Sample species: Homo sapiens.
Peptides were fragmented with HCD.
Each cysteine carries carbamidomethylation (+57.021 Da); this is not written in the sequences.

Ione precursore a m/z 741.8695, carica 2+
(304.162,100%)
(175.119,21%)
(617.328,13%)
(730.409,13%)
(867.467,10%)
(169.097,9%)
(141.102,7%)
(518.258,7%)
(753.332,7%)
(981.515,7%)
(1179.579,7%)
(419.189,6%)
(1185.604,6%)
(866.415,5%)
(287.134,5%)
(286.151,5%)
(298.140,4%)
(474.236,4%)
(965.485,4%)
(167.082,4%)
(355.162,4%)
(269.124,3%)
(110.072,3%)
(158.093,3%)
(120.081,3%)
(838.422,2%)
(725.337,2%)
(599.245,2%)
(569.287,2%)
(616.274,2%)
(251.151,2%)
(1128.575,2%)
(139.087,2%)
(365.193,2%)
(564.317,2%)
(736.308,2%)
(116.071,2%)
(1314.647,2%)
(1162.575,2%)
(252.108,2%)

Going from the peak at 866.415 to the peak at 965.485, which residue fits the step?
That is a gap of 99.070, so it matches valine (V) (residue mass 99.068).

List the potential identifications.
PAEGFNHLVVDER
Assignment confidence: 0.99

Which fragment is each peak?
- 175.119: y1
- 304.162: y2
- 419.189: y3
- 518.258: y4
- 617.328: y5
- 730.409: y6
- 867.467: y7
- 981.515: y8
- 1128.575: y9
- 1185.604: y10
- 1314.647: y11
- 169.097: b2
- 298.140: b3
- 355.162: b4
- 616.274: b6
- 753.332: b7
- 866.415: b8
- 965.485: b9
- 1179.579: b11
- 158.093: y1-NH3
- 286.151: y2-H2O
- 287.134: y2-NH3
- 599.245: b6-NH3
- 736.308: b7-NH3
- 474.236: b9-H2O(2+)
- 141.102: a2
- 725.337: a7
- 838.422: a8
- 251.151: int. HL
- 252.108: int. NH
- 365.193: int. NHL
- 110.072: immonium H
- 120.081: immonium F

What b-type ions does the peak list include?
b2, b3, b4, b6, b7, b8, b9 and b11.